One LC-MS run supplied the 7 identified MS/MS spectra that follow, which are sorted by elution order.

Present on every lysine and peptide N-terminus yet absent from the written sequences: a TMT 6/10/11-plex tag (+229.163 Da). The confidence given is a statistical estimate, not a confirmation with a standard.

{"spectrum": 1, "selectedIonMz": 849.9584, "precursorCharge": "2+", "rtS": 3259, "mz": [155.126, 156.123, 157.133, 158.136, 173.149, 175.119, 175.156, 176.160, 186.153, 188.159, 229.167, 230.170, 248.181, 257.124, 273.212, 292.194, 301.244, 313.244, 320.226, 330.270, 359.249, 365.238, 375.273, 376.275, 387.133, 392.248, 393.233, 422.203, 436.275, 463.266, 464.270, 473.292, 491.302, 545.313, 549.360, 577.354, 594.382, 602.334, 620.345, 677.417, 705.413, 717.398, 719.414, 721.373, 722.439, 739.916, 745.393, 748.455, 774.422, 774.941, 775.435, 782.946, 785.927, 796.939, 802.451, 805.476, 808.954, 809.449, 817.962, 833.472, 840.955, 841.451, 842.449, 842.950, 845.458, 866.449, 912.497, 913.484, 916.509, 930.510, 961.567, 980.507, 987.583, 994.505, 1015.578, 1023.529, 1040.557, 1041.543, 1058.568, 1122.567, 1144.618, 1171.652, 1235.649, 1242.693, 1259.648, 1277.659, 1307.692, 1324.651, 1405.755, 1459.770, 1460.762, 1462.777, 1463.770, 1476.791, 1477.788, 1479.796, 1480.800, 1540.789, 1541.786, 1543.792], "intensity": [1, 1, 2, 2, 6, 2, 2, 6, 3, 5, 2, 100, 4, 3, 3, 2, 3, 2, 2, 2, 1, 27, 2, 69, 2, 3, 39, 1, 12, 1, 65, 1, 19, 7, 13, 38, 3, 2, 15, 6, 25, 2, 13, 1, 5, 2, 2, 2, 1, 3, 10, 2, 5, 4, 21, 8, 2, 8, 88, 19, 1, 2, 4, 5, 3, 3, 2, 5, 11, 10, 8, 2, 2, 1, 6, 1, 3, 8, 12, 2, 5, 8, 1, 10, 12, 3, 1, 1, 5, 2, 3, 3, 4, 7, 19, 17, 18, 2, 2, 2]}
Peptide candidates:
- YAIQQM[+15.9949]VEDK 99%
Calculated monoisotopic mass: 1697.9064 Da
Neutral mass: 1697.902 Da
Fragment matches: 230.170 whole tag, 257.124 int QQ, 359.249 y1-NH3, 365.238 a1, 376.275 y1, 393.233 b1, 436.275 a2, 464.270 b2, 473.292 y2-H2O, 491.302 y2, 549.360 a3, 577.354 b3, 602.334 y3-H2O, 620.345 y3, 677.417 a4, 705.413 b4, 719.414 y4, 802.451 y5-CH4SO, 805.476 a5, 817.962 parent-CH4SO²⁺, 833.472 b5, 840.955 parent-H2O²⁺, 841.451 parent-NH3²⁺, 866.449 y5, 916.509 b6-CH4SO, 930.510 y6-CH4SO, 980.507 b6, 994.505 y6, 1015.578 b7-CH4SO, 1058.568 y7-CH4SO, 1122.567 y7, 1144.618 b8-CH4SO, 1171.652 y8-CH4SO, 1235.649 y8, 1242.693 y9-CH4SO, 1259.648 b9-CH4SO

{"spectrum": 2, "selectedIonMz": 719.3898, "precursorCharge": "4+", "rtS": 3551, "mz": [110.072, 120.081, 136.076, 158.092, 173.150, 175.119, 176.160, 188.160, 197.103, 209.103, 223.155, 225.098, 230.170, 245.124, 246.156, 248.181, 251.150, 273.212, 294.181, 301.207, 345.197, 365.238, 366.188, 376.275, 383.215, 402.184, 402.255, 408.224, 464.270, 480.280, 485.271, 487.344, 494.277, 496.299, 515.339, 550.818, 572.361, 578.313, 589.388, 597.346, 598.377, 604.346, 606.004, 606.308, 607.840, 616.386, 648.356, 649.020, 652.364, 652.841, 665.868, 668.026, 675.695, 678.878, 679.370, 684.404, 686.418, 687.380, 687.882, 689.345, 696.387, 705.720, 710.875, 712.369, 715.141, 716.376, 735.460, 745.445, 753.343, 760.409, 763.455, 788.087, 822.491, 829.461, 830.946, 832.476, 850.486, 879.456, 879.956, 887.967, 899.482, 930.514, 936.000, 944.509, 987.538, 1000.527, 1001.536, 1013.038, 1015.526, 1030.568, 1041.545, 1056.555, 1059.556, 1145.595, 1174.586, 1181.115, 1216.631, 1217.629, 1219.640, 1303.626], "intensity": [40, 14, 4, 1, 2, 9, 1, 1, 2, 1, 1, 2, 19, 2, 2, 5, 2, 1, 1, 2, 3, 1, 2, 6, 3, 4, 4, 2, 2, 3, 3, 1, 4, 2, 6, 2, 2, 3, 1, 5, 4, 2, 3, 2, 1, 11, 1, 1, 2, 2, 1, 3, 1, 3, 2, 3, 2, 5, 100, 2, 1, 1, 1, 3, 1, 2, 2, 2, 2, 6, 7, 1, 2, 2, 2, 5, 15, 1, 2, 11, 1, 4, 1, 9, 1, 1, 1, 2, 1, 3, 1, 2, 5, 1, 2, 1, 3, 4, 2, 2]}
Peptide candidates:
- ATLTFSHLNKEDEGLYTIHAR 99%
Calculated monoisotopic mass: 2873.5441 Da
Neutral mass: 2873.530 Da
Fragment matches: 110.072 imm H, 120.081 imm F, 136.076 imm Y, 158.092 y1-NH3, 175.119 y1, 197.103 int SH-CO, 209.103 int HA, 223.155 int HL-CO, 225.098 int SH, 230.170 whole tag, 246.156 y2, 251.150 int HL, 273.212 a1, 301.207 b1, 366.188 y3-NH3, 383.215 y3, 402.255 b2, 485.271 b7-H2O²⁺, 487.344 a3, 494.277 b7²⁺, 496.299 y4, 515.339 b3, 550.818 b8²⁺, 597.346 y5, 598.377 b4-H2O, 606.004 b12³⁺, 607.840 b9²⁺, 616.386 b4, 649.020 b13³⁺, 668.026 b14³⁺, 675.695 y15³⁺, 705.720 b15³⁺, 715.141 parent-NH3⁴⁺, 716.376 int NKED, 735.460 a5, 745.445 b5-H2O, 760.409 y6, 763.455 b5, 822.491 a6, 830.946 y12²⁺, 832.476 b6-H2O, 850.486 b6, 879.456 y13-NH3²⁺, 879.956 y13-NH3²⁺ isotope, 887.967 y13²⁺, 930.514 y8, 936.000 y14-NH3²⁺, 944.509 y14²⁺, 987.538 b7, 1001.536 b14²⁺, 1013.038 y15²⁺, 1041.545 y9-H2O, 1056.555 y16²⁺, 1059.556 y9, 1174.586 y10, 1303.626 y11

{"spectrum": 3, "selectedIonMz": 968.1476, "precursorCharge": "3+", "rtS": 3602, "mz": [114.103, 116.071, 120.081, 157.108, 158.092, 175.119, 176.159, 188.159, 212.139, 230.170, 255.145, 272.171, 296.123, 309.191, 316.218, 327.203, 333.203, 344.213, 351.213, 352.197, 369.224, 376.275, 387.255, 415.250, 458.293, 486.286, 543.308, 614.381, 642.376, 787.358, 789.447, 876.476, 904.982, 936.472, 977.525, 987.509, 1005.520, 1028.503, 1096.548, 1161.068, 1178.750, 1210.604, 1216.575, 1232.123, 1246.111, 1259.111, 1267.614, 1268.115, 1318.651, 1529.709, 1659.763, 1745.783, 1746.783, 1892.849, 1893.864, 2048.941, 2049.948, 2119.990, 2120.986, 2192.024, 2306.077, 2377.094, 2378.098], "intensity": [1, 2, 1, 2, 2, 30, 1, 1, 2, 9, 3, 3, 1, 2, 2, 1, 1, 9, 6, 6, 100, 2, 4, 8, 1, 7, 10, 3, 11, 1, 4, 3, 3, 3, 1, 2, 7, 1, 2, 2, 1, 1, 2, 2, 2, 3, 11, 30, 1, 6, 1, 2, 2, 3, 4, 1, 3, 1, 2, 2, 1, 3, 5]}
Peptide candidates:
- NAAGVFSEPSESTGAITARDEVDPPR 90%
Calculated monoisotopic mass: 2901.4307 Da
Neutral mass: 2901.421 Da
Fragment matches: 120.081 imm F, 157.108 y1-H2O, 158.092 y1-NH3, 175.119 y1, 230.170 whole tag, 255.145 y2-NH3, 272.171 y2, 316.218 a1, 344.213 b1, 351.213 y3-H2O, 352.197 y3-NH3, 369.224 y3, 387.255 a2, 415.250 b2, 458.293 a3, 486.286 b3, 543.308 b4, 614.381 a5, 642.376 b5, 789.447 b6, 876.476 b7, 977.525 a8, 987.509 b8-H2O, 1005.520 b8, 1267.614 b23²⁺, 1268.115 b23²⁺ isotope, 1318.651 b11

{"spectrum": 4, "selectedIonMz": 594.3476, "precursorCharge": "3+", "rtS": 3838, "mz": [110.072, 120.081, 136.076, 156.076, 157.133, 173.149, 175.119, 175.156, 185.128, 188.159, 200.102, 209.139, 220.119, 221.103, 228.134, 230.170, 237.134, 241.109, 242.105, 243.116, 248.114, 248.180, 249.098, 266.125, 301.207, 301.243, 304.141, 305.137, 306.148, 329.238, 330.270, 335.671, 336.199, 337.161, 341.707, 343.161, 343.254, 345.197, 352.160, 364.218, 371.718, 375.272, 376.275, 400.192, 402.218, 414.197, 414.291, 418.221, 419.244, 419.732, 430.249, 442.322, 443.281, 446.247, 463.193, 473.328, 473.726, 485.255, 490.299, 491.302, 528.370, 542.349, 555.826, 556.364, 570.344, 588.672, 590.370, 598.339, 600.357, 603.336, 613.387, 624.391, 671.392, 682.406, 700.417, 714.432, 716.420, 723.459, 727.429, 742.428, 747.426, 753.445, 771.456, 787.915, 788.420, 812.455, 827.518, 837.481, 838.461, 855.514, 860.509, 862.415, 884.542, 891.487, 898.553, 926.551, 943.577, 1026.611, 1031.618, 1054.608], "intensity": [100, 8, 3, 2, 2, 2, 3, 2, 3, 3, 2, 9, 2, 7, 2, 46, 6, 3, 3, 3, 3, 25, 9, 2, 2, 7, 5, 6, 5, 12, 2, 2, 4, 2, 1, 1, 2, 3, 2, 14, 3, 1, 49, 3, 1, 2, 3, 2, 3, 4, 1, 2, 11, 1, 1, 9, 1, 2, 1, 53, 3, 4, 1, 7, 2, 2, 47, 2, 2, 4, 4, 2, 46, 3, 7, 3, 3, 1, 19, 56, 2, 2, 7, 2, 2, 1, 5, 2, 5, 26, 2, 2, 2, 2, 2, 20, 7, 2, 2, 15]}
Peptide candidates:
- VNLDALAQHVDK 99%
Calculated monoisotopic mass: 1780.0249 Da
Neutral mass: 1780.021 Da
Fragment matches: 110.072 imm H, 157.133 int AL-CO, 185.128 int AL, 200.102 int AQ, 209.139 int HV-CO, 228.134 int NL, 230.170 whole tag, 237.134 int HV, 266.125 int QH, 301.243 a1, 329.238 b1, 337.161 int AQH, 343.161 int NLD, 352.160 int HVD, 364.218 y4²⁺, 376.275 y1, 414.197 int NLDA, 419.244 y5-H2O²⁺, 419.732 y5-NH3²⁺, 443.281 b2, 491.302 y2, 528.370 a3, 555.826 y8²⁺, 556.364 b3, 588.672 parent-NH3³⁺, 590.370 y3, 671.392 b4, 714.432 a5, 727.429 y4, 742.428 b5, 827.518 a6, 837.481 y5-H2O, 838.461 y5-NH3, 855.514 b6, 898.553 a7, 926.551 b7, 1026.611 a8, 1054.608 b8

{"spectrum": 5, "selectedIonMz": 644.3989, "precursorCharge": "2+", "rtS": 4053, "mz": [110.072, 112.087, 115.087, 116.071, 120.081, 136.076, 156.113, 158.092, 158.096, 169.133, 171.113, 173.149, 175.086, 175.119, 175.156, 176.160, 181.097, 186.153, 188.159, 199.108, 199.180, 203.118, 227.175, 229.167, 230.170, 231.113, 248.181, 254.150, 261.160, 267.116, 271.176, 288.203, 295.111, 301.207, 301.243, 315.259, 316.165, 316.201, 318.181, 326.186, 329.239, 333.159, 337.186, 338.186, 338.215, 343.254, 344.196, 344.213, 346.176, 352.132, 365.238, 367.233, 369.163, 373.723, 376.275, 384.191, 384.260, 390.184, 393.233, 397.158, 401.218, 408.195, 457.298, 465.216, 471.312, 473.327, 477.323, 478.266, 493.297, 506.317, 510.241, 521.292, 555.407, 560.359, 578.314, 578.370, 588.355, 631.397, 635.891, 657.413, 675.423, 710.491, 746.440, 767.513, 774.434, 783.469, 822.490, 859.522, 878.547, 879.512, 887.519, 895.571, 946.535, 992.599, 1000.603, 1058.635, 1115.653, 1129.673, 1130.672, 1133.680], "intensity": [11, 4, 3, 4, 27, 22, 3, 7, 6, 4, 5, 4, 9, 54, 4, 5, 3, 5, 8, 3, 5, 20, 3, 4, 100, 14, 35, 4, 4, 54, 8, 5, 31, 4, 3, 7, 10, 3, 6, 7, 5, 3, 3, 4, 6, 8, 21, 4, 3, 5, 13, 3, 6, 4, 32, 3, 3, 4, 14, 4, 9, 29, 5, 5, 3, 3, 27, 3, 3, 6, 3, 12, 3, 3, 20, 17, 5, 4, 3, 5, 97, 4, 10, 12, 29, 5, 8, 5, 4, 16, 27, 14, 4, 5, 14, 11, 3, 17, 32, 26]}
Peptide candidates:
- YQGPVLLIR 99%
Calculated monoisotopic mass: 1286.7913 Da
Neutral mass: 1286.783 Da
Fragment matches: 112.087 imm R-NH3, 136.076 imm Y, 158.092 y1-NH3, 175.119 y1, 230.170 whole tag, 254.150 int GPV, 271.176 y2-NH3, 288.203 y2, 365.238 a1, 367.233 int GPVL, 384.260 y7²⁺, 393.233 b1, 493.297 a2, 521.292 b2, 578.314 b3, 635.891 parent-NH3²⁺, 710.491 y6, 746.440 a5, 767.513 y7, 774.434 b5, 859.522 a6, 878.547 y8-NH3, 887.519 b6, 895.571 y8, 1000.603 b7

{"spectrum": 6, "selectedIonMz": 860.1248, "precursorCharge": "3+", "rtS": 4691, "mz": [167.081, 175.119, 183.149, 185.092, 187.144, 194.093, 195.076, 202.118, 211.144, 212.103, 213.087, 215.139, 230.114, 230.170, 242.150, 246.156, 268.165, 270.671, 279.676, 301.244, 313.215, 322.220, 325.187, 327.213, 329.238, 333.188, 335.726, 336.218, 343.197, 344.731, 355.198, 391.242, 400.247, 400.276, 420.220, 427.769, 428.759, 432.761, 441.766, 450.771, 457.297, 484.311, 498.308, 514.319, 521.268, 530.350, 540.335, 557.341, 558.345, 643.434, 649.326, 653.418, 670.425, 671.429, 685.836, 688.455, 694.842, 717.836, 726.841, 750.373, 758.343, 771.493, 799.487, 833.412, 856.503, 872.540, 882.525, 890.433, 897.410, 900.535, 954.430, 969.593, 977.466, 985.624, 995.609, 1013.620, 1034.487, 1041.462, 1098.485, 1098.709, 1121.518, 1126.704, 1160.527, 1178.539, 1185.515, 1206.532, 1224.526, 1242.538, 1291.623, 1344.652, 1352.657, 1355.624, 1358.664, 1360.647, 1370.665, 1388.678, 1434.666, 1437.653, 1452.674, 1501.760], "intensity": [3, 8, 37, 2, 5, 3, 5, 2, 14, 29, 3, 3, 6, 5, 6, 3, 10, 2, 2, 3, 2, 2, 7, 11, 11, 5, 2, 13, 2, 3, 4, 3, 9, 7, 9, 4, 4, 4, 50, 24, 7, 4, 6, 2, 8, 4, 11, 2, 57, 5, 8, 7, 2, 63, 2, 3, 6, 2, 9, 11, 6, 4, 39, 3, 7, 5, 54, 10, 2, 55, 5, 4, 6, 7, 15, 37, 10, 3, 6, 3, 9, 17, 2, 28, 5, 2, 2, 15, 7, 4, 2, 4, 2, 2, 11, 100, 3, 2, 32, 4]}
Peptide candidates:
- VAGTLQTLIPLGSGSGM[+15.9949]TQTSSAR 99%
Calculated monoisotopic mass: 2577.3635 Da
Neutral mass: 2577.353 Da
Fragment matches: 175.119 y1, 183.149 int IP-CO, 187.144 int TL-CO, 202.118 int QT-CO, 211.144 int IP, 212.103 int QT-H2O, 215.139 int TL, 230.114 int QT, 230.170 whole tag, 242.150 int LQ, 246.156 y2, 268.165 int PLG, 301.244 a1, 325.187 int TLQ-H2O, 329.238 b1, 333.188 y3, 343.197 int TLQ, 355.198 int PLGS, 400.276 b2, 420.220 y4, 457.297 b3, 521.268 y5, 530.350 a4, 540.335 b4-H2O, 558.345 b4, 643.434 a5, 649.326 y6, 653.418 b5-H2O, 671.429 b5, 694.842 y15-CH4SO²⁺, 717.836 y15-H2O²⁺, 726.841 y15²⁺, 750.373 y7, 771.493 a6, 799.487 b6, 833.412 y8-CH4SO, 872.540 a7, 882.525 b7-H2O, 890.433 y9-CH4SO, 897.410 y8, 900.535 b7, 954.430 y9, 977.466 y10-CH4SO, 985.624 a8, 995.609 b8-H2O, 1013.620 b8, 1034.487 y11-CH4SO, 1041.462 y10, 1098.485 y11, 1098.709 a9, 1121.518 y12-CH4SO, 1126.704 b9, 1178.539 y13-CH4SO, 1185.515 y12, 1224.526 y13-H2O, 1242.538 y13, 1291.623 y14-CH4SO, 1355.624 y14, 1388.678 y15-CH4SO, 1434.666 y15-H2O, 1452.674 y15, 1501.760 y16-CH4SO

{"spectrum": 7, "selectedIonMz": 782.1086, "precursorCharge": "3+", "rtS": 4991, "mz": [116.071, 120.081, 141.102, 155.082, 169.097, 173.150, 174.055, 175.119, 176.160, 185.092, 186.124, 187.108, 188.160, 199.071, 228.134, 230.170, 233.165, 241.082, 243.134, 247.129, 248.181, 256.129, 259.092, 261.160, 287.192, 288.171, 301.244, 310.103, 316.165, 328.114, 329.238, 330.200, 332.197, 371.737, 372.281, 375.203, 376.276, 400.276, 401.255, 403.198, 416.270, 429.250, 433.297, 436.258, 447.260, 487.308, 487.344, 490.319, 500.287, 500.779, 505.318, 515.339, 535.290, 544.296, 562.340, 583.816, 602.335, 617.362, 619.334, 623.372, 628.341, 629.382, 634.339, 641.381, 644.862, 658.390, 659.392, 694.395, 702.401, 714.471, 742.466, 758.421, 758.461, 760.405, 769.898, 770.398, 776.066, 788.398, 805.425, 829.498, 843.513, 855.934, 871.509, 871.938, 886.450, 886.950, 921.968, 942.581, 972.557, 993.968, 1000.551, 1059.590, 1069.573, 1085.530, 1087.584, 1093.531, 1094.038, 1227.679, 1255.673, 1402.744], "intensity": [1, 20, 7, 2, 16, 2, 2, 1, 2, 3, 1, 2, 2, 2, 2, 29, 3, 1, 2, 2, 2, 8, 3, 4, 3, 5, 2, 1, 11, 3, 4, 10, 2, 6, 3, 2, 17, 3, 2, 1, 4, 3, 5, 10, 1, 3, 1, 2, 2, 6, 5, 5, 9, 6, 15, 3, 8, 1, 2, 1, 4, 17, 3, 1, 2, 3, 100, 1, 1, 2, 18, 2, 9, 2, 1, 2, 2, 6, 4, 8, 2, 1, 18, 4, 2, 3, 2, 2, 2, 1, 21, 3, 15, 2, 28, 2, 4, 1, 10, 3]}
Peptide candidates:
- VSVNLEESPAFLAVPGEK 99%
Calculated monoisotopic mass: 2343.3092 Da
Neutral mass: 2343.304 Da
Fragment matches: 120.081 imm F, 141.102 int PA-CO, 155.082 int PG, 169.097 int PA, 185.092 int SP, 187.108 int SV, 228.134 int NL, 230.170 whole tag, 233.165 int FL-CO, 241.082 int EE-H2O, 243.134 int LE, 256.129 int SPA, 259.092 int EE, 261.160 int FL, 301.244 a1, 316.165 int PAF, 329.238 b1, 330.200 y4²⁺, 332.197 int AFL, 376.276 y1, 403.198 int SPAF, 416.270 b2, 429.250 int PAFL, 487.308 y2-H2O, 487.344 a3, 500.287 int PAFLA, 505.318 y2, 515.339 b3, 562.340 y3, 629.382 b4, 641.381 y4-H2O, 659.392 y4, 714.471 a5, 742.466 b5, 758.461 y5, 829.498 y6, 843.513 a6, 871.509 b6, 942.581 y7, 972.557 a7, 1000.551 b7, 1059.590 a8, 1069.573 b8-H2O, 1087.584 b8, 1227.679 a10, 1255.673 b10, 1402.744 b11

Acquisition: The sample material stems from Equus caballus. The study asks which molecular changes drive myofibrillar myopathy (MFM) in Warmblood horses. Gluteus medius biopsies from 5 MFM and 4 control Warmblood horses were profiled by TMT10 quantitative proteomics alongside a separate mRNA-seq dataset. Snap-frozen gluteal muscle in RIPA buffer; FASP trypsin digest; C18 desalting; TMT10 labelling, pooled; OFFGEL fractionation into 12 fractions; EASY-nLC 1200 C18 nano-LC; Q Exactive HF-X, top 20 HCD. Conditions of this sample: strain: Warmblood; material: gluteus medius muscle; mixed groups: myofibrillar myopathy and control horses in one TMT10 set; extract: RIPA buffer protein extract, tryptic peptides. Proteins were digested with trypsin.